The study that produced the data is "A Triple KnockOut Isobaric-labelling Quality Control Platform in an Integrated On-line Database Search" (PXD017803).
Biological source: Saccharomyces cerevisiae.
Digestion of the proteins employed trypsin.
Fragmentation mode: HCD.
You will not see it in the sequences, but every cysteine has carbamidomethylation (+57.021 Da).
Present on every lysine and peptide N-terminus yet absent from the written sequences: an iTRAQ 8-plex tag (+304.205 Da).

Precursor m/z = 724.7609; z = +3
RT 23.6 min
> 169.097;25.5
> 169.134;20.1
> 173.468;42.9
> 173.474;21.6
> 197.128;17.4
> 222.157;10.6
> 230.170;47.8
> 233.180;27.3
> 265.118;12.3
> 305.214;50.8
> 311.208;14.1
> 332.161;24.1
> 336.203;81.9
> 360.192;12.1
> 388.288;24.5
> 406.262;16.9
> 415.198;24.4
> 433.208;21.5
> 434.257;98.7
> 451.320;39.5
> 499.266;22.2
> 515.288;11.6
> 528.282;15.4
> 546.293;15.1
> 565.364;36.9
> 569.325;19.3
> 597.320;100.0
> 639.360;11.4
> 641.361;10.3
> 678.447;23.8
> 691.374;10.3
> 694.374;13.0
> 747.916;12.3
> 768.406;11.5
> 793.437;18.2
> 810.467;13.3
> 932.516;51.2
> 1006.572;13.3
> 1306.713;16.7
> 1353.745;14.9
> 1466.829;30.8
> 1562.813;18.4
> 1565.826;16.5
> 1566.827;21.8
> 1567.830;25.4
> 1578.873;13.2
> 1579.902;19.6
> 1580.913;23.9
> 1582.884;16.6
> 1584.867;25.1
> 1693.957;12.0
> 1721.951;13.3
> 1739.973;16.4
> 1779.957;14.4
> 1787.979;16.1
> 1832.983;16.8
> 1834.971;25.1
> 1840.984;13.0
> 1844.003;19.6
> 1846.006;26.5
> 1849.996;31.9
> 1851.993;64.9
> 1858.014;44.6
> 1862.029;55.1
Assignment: EYPVRPAYTLLNK - 0.99
Modified residues: only the fixed ones | Monoisotopic mass: 2171.2564 Da | Precursor error: +2.1 ppm | Bond coverage: 8 of 12 | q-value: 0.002 | Neutral mass: 2171.261 Da | Residues whose order the peaks leave open: R5-T9
What each peak is: 451.32 (y1); 565.36 (y2); 678.45 (y3); 434.26 (b1); 597.32 (b2); 694.37 (b3); 793.44 (b4); 691.37 (b9(2+)); 747.92 (b10(2+)); 1721.95 (b12); 932.52 (b5-NH3); 515.29 (b6-NH3(2+)); 406.26 (a1); 569.33 (a2); 1693.96 (a12); 332.16 (PAY internal); 360.19 (YPV internal); 433.21 (PAYT internal); 546.29 (PAYTL internal); 305.21 (cleaved tag)